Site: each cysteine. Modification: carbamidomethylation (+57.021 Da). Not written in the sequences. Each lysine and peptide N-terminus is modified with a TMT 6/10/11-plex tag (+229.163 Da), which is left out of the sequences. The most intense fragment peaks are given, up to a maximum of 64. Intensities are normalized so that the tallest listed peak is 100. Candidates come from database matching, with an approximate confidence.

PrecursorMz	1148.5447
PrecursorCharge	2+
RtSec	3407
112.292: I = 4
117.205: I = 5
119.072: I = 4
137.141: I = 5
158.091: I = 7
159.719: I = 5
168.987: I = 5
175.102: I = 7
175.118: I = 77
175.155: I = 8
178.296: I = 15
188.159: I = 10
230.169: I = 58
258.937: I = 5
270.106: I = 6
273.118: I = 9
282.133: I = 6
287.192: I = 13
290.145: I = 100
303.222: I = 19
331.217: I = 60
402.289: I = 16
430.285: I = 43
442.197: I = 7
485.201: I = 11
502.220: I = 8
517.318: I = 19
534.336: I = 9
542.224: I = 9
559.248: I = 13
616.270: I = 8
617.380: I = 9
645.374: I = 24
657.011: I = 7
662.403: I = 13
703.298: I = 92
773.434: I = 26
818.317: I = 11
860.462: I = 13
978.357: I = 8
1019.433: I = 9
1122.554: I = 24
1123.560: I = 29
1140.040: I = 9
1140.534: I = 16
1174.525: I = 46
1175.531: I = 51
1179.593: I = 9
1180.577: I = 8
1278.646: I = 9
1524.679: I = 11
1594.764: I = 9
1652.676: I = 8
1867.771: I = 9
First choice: TVSQQSFDGVSLDSGGPDDR
Certainty: almost certain
Formula: C92[13C]4H151N26[15N]O38; Precursor error: -3.0 ppm; Matched intensity: 82%; Cleavages seen: 16 of 19; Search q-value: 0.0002; Source protein: MKIAA4127 protein (Bltp3a, Q570Z6); Residues: 1174-1193; Protein's organism: Mus musculus; Neutral mass: 2295.075 Da; Order taken from the database: F7-D8, S11-L12, P17-D18
Explained peaks: 290.145 (y2) | 703.298 (y7) | 175.118 (y1) | 331.217 (b1) | 230.169 (whole tag) | 1175.531 (y12+i) | 1174.525 (y12) | 430.285 (b2) | 1123.560 (b8+i) | 773.434 (b5) | 1122.554 (b8) | 645.374 (b4) | 303.222 (a1) | 517.318 (b3) | 402.289 (a2) | 1140.534 (p-NH3^2+i) | 860.462 (b6) | 559.248 (y5) | 818.317 (y8) | 485.201 (y4-NH3) | 1140.040 (p-NH3^2) | 542.224 (y5-NH3) | 1278.646 (b10) | 273.118 (y2-NH3) | 1179.593 (b9) | 617.380 (a4) | 502.220 (y4) | 616.270 (y6) | 158.091 (y1-NH3) | 270.106 (internal GPD)

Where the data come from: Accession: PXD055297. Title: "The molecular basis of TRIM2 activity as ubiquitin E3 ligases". Species listed for the study: Homo sapiens and Mus musculus. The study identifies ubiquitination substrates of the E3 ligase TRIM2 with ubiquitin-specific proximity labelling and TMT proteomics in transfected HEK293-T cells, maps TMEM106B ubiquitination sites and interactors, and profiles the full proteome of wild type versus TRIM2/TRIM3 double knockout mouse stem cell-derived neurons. Lysis, reduction/alkylation, SP3 trypsin digestion, TMT isobaric labelling, pooling, offline high pH reversed-phase fractionation; nanoLC C18 with DDA on Orbitrap Fusion Lumos, positive mode. The sample: method: TMT isobaric labelling, high pH reversed-phase fractionation, nanoLC-MS/MS DDA; fraction: fraction 7. The proteins were cleaved with trypsin. For these spectra the fragmentation method was HCD.